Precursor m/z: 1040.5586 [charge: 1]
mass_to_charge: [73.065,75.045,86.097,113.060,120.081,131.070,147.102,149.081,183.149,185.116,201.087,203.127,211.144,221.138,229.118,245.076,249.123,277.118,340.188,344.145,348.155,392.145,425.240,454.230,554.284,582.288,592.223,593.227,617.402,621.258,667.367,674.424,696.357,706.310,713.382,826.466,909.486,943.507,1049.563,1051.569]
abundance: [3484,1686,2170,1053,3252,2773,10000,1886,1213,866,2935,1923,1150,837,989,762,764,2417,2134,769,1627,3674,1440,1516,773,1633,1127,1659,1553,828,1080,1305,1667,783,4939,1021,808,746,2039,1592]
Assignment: VDLPIENQL (prob. 99%)
Mods: none | Formula: C46H77N11O16 | Matched intensity: 16% | Cleavages seen: 4 of 8 | Species: Homo sapiens | Precursor neutral mass: 1039.551 Da | Residues the ladder does not order: V1-D2, I5-E6, N7-L9
Annotated peaks: immonium L/I 86.097; b(4) 425.240; b(6) 667.367; y(6)-NH3 696.357; y(6) 713.382; y(7) 826.466

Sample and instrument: The sample under study is from Homo sapiens. Conditions of this sample: strain: HMy2.C1R transfected with HLA-B*40:02; material: B lymphoblastoid cells; extract: HLA class I-bound peptides (W6/32 immunoaffinity, acid elution). Was there a digestion step? No, the peptides were measured without protease treatment. For these measurements the instrument was Q Exactive and fragmentation was done by HCD.